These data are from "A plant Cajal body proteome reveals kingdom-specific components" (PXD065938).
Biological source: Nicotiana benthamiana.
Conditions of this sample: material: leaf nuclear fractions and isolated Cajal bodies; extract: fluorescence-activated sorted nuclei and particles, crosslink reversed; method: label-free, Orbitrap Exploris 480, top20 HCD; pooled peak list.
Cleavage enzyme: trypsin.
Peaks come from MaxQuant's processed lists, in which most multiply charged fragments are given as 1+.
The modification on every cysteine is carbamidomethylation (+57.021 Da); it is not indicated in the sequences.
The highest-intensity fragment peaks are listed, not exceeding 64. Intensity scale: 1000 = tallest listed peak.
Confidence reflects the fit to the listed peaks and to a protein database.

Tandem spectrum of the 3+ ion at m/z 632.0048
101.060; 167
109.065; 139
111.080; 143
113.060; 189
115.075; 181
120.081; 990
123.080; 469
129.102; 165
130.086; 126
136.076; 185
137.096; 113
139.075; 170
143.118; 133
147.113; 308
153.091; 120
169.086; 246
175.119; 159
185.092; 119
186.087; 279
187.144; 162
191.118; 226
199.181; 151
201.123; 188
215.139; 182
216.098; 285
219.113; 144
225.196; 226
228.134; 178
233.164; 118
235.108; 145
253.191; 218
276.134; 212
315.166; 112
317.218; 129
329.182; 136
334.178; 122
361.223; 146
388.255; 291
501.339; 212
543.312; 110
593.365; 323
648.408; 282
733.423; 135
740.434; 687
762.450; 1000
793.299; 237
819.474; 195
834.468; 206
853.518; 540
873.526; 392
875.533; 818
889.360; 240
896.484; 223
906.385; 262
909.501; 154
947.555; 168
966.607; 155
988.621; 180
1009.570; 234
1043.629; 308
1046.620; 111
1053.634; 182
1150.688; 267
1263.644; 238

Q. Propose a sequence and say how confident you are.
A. ANFSEEDLIINFIAAVK (prob. 99%)

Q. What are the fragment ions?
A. {"imm(F)": 120.081, "y1-H2O": 129.102, "y1-NH3": 130.086, "y1": 147.113, "b2": 186.087, "y3": 317.218, "y4": 388.255, "y5": 501.339, "y6": 648.408, "y7": 762.450, "b7": 793.299, "y8": 875.533, "b8-NH3": 889.360, "b8": 906.385, "y9": 988.621}

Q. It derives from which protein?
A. Ribosomal protein (LOC104235851, A0A1U7X7B8, Nicotiana sylvestris), residues 281 to 297; it is shared, with other genes numbering 1.

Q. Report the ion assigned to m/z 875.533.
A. The ion observed at m/z 875.533 is y8. It represents the last 8 residues (INFIAAVK), charge 1+.